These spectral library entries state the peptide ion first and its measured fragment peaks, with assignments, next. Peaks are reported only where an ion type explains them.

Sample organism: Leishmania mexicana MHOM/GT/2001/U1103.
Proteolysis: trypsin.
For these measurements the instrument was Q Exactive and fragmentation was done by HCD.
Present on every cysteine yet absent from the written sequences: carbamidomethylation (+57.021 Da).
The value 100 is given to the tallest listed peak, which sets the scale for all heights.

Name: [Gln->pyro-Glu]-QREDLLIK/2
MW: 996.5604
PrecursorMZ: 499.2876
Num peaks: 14
240.144 2 a2
242.185 2 y2-H2O
251.115 2 b2-NH3
260.197 11 y2
268.140 7 b2
380.155 1 b3-NH3
495.183 13 b4-NH3
512.210 100 b4
608.266 2 b5-NH3
625.294 98 b5
710.383 41 a6
738.378 89 b6
823.466 20 a7
851.458 9 b7
ID confidence: 95%